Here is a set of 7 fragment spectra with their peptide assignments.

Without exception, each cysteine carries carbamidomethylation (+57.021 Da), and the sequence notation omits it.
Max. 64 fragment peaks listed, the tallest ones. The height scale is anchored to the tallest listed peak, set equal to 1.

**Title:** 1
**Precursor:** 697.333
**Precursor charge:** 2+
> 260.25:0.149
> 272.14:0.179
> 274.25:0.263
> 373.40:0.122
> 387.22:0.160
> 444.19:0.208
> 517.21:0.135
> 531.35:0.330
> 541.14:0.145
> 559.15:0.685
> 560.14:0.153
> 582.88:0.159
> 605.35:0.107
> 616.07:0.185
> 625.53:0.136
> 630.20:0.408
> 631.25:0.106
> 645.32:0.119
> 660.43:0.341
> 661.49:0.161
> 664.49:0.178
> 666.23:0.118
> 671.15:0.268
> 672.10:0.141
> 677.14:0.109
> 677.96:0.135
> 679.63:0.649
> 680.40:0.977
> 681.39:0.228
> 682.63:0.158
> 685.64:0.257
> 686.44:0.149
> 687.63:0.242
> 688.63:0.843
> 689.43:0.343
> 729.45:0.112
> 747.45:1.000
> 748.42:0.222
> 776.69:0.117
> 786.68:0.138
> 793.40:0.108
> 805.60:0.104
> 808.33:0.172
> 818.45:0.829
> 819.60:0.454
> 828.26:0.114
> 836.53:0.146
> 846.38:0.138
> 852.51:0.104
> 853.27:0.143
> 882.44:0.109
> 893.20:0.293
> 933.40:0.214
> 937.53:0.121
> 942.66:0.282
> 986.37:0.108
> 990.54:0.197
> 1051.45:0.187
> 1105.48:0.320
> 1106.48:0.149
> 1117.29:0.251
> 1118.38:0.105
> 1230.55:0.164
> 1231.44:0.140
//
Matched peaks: 260.25: y2 +IK, 517.21: y4 +QE, 680.40: y5 +Y, 808.33: y6 +Q, 937.53: y7 +E, 1051.45: y8 +N, 582.88: y9^2 +L, 1230.55: b10-NH3, 688.63: precursor-H2O^2, 681.39: y5 isotope, 1231.44: b10-NH3 isotope
Best hit: DNLNEQYQEIK (prob. 99%)
Residues whose order the peaks leave open: D1-N2, Q8-E9, I10-K11

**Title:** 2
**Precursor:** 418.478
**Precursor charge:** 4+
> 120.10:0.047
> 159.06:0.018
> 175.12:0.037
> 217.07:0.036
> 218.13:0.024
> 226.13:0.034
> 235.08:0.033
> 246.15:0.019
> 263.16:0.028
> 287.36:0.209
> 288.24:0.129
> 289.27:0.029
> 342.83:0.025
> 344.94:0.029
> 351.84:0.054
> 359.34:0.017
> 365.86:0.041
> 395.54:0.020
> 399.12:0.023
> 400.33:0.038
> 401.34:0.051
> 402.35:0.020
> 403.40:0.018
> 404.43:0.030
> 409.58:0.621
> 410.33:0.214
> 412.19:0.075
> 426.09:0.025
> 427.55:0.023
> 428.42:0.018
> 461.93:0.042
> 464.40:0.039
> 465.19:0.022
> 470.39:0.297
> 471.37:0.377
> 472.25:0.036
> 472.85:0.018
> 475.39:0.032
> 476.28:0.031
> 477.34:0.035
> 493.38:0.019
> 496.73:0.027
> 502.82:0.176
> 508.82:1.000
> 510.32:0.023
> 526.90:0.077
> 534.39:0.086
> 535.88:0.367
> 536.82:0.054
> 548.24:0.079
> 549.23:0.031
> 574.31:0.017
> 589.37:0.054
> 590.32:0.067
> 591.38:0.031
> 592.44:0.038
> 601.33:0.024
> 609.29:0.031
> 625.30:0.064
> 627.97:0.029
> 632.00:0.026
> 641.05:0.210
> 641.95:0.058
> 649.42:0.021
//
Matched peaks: 175.12: y1 +R, 589.37: y5, 471.37: y8^2 +VRP, 535.88: y9^2 +E, 641.05: y11^2 +PI, 508.82: y13^3 +DK, 263.16: b2 +FD, 601.33: b5 +KPI, 502.82: y13-H2O^3, 235.08: a2, 470.39: y12^3 or b4-H2O
Best hit: FDKPIEVRPGDEIR (prob. 99%)
Residues whose order the peaks leave open: P4-I5, V7-P9, G10-I13

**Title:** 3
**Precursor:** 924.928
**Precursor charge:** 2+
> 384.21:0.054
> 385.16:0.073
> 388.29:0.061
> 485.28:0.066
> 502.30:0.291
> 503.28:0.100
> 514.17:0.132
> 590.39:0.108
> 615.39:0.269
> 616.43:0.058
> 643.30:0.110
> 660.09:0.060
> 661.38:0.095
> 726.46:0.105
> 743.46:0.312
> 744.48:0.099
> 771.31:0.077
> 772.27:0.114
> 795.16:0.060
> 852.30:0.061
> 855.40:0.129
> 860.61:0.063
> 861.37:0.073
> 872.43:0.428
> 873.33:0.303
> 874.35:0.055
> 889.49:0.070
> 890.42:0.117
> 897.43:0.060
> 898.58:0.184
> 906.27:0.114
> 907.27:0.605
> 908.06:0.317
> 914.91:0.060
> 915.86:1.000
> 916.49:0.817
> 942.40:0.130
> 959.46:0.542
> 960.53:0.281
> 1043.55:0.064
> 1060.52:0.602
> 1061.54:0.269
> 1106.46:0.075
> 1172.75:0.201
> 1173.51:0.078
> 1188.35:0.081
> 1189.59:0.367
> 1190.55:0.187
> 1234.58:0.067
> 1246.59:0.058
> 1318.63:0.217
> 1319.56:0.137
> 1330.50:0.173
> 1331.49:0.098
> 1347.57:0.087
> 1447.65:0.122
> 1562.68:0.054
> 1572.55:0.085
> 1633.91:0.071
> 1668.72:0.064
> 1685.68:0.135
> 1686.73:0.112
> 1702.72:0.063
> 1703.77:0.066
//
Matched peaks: 388.29: y3 +QIK, 502.30: y4 +N, 615.39: y5 +L, 743.46: y6 +Q, 872.43: y7 +E, 959.46: y8 +S, 1060.52: y9 +T, 1189.59: y10 +E, 1318.63: y11 +E, 1447.65: y12 +E, 1562.68: y13 +D, 861.37: y15^2 +SA, 890.42: b8, 1106.46: b10 +SE, 1234.58: b11 +Q, 1347.57: b12 +L, 485.28: y4-NH3, 726.46: y6-NH3, 855.40: y7-NH3, 942.40: y8-NH3, 1043.55: y9-NH3, 384.21: b4-H2O, 385.16: b4-NH3, 514.17: b5-NH3, 643.30: b6-NH3, 771.31: b7-H2O, 772.27: b7-NH3, 1330.50: b12-NH3, 1572.55: b14-NH3, 1685.68: b15-NH3, 915.86: precursor-H2O^2, 503.28: y4 isotope, 616.43: y5 isotope, 744.48: y6 isotope, 873.33: y7 isotope, 960.53: y8 isotope, 1061.54: y9 isotope, 1190.55: y10 isotope, 1319.56: y11 isotope, 1331.49: b12-NH3 isotope, 1686.73: b15-NH3 isotope
Best hit: QSADEEETSEQLNQIK (prob. 99%)
Residues whose order the peaks leave open: S2-A3, Q14-K16

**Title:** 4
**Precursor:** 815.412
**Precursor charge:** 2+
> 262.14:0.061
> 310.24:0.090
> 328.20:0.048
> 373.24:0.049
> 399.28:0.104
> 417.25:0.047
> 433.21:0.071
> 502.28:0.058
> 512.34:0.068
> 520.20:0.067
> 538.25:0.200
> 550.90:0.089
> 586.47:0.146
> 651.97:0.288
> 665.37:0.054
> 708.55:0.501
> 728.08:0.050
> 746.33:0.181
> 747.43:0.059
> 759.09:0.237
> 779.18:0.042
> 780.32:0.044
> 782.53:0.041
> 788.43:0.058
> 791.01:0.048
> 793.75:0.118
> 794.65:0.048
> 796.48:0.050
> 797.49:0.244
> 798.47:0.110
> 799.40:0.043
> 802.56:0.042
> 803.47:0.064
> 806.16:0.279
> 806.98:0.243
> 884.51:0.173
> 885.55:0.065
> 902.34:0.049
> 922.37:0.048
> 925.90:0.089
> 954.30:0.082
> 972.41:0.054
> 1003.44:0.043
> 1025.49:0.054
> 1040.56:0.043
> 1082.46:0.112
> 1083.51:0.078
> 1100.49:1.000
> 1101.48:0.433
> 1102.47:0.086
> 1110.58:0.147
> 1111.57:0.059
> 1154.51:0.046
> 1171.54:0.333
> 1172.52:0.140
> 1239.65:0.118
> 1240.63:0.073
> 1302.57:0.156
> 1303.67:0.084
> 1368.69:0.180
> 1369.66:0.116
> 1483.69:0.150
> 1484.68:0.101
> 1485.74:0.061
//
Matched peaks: 262.14: y2 +DK, 520.20: y4 +EE, 746.33: y6 +PE, 902.34: y7 +R, 1003.44: y8 +T, 1100.49: y9 +P, 550.90: y9^2, 1171.54: y10 +A, 586.47: y10^2, 1302.57: y11 +M, 651.97: y11^2, 708.55: y12^2 +I, 759.09: y13^2 +T, 328.20: b3 +LTI, 884.51: b8, 1110.58: b10 +PE, 1239.65: b11 +E, 1368.69: b12 +E, 1483.69: b13 +D, 373.24: y3-H2O, 1082.46: y9-H2O, 1154.51: y10-NH3, 310.24: b3-H2O, 512.34: b5-H2O, 806.16: precursor-H2O^2, 747.43: y6 isotope, 885.55: b8 isotope, 1101.48: y9 isotope, 1111.57: b10 isotope, 1172.52: y10 isotope, 1240.63: b11 isotope, 1303.67: y11 isotope, 1369.66: b12 isotope, 1484.68: b13 isotope
Best hit: LTIMAPTRPEEEDK (prob. 99%)
Residues whose order the peaks leave open: P9-E10

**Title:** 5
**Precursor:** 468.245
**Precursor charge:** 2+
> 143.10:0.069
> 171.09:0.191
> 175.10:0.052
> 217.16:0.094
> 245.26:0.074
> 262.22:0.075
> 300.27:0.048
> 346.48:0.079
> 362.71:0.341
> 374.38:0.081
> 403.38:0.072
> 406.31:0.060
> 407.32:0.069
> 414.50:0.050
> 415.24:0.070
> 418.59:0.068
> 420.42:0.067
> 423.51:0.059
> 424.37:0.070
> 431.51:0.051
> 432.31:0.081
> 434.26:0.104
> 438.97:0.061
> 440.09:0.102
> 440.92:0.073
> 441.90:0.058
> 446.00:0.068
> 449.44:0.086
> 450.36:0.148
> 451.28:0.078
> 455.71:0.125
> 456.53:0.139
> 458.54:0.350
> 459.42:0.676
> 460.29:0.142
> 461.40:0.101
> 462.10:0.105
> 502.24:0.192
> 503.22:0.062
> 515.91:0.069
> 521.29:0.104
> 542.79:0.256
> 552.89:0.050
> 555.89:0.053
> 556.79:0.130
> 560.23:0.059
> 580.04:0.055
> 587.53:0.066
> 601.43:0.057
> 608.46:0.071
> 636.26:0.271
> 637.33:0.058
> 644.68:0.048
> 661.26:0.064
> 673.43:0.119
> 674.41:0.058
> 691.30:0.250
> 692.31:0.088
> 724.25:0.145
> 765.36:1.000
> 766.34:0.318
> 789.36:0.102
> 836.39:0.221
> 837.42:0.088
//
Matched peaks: 521.29: y4, 636.26: y5 +D, 765.36: y6 +E, 836.39: y7 +A, 171.09: b2 +VA, 300.27: b3 +E, 415.24: b4 +D, 661.26: b6 +FV, 789.36: b7 +Q, 143.10: a2, 374.38: y6-H2O^2 or y3, 459.42: precursor-H2O^2, 637.33: y5 isotope, 766.34: y6 isotope, 837.42: y7 isotope
Best hit: VAEDFVQK (prob. 99%)
Residues whose order the peaks leave open: F5-V6

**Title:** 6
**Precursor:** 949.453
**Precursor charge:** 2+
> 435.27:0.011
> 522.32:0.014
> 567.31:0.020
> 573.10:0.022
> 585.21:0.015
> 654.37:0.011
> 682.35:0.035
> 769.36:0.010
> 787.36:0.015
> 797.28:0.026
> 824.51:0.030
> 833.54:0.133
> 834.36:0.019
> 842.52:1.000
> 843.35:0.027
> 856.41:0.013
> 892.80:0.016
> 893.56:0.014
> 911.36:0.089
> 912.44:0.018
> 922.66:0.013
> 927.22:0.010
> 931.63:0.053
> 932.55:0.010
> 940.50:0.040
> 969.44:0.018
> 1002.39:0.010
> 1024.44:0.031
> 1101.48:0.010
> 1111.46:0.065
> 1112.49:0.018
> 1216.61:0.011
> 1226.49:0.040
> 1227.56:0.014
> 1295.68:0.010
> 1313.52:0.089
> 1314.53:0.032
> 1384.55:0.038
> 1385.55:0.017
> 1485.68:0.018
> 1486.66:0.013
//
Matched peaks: 682.35: y5, 797.28: y6 +D, 911.36: y7 +N, 1024.44: y8 +I, 1111.46: y9 +S, 1226.49: y10 +D, 1313.52: y11 +S, 1384.55: y12 +A, 842.52: y15^2 +PTT, 787.36: b8, 1101.48: b11 +SIN, 833.54: y15-H2O^2, 769.36: b8-H2O, 969.44: b10-H2O, 940.50: precursor-H2O^2, 912.44: y7 isotope, 1112.49: y9 isotope, 1227.56: y10 isotope, 1314.53: y11 isotope, 1385.55: y12 isotope
Best hit: LTPTTASDSINDCSIFR (prob. 99%)
Residues whose order the peaks leave open: L1-T2, P3-T5, C13-R17

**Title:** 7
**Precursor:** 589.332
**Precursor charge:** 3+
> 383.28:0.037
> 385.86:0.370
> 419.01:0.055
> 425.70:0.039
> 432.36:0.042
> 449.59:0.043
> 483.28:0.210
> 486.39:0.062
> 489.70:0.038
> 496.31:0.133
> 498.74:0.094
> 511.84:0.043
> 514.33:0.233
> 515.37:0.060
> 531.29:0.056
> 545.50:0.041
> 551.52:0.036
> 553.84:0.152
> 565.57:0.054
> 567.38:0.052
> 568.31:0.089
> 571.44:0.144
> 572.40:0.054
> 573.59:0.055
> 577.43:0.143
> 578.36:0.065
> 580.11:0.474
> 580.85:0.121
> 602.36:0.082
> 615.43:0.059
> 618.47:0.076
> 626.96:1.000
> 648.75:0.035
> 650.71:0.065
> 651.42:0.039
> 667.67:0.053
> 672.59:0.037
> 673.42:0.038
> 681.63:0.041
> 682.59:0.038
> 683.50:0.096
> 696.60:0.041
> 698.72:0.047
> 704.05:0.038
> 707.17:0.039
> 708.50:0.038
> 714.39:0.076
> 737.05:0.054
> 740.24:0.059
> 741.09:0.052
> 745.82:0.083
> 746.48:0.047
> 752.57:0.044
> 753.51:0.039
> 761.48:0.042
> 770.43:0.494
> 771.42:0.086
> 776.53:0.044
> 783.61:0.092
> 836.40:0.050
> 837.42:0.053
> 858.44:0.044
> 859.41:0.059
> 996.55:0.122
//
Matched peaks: 432.36: y3 +QER, 531.29: y4 +V, 602.36: y5 +A, 673.42: y6 +A, 770.43: y7 +P, 385.86: y7^2, 626.96: y12^2, 683.50: y13^2 +L, 783.61: y15^2 +SI, 514.33: b5, 996.55: b10, 498.74: b10^2, 496.31: b5-H2O, 515.37: b5 isotope, 771.42: y7 isotope
Best hit: VTSILPGSLQPAAVQER (prob. 99%)
Residues whose order the peaks leave open: V1-T2, S3-I4, P6-Q10, Q15-R17

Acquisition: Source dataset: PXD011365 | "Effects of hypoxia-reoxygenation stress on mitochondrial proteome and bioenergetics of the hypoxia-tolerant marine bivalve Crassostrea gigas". Sample source (organism): Magallana gigas. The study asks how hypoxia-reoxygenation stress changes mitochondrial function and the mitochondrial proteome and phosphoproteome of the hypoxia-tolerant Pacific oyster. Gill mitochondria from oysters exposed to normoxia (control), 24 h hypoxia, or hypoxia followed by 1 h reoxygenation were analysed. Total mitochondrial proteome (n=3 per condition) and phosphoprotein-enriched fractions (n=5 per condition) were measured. The protein sample was treated with trypsin for digestion. The fragment scans are low resolution (about ±0.5 m/z).